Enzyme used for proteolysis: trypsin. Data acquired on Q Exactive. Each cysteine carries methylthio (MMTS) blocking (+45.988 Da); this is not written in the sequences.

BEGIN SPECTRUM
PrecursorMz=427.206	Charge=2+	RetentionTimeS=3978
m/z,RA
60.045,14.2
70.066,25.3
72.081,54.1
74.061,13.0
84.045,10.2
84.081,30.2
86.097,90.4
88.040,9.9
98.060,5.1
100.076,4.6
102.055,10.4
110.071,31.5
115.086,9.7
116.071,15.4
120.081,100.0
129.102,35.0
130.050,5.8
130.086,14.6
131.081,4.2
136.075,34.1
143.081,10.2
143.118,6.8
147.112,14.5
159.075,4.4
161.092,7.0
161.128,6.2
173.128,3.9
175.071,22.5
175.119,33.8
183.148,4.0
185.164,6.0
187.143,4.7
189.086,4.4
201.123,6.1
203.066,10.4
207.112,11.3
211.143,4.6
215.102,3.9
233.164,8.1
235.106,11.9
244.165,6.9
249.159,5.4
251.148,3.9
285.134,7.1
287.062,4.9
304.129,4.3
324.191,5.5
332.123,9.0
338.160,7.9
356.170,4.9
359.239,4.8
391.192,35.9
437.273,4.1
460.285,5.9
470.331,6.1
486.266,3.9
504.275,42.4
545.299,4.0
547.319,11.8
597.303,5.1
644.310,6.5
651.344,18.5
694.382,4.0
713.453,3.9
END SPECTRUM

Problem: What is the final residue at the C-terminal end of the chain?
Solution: Arginine, written R.

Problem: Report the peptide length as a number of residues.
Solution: The peptide is 7 residues long.

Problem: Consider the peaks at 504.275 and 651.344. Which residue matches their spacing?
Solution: That is a gap of 147.069, so it matches phenylalanine (F) (residue mass 147.068).

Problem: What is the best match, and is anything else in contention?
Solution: DSFLTDR
Certainty: good

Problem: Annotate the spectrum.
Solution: [(60.05, "imm(S)"), (74.06, "imm(T)"), (86.10, "imm(L/I)"), (88.04, "a1"), (120.08, "imm(F)"), (175.07, "a2"), (175.12, "y1"), (203.07, "b2"), (207.11, "int. SF-CO"), (235.11, "int. SF"), (332.12, "b3-H2O"), (391.19, "y3"), (486.27, "y4-H2O"), (504.28, "y4"), (651.34, "y5")]

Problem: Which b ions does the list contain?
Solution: b2.

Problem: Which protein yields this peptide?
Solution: DNA-directed RNA polymerase I subunit RPA135 (RPA135, P22138), residues 299 to 305.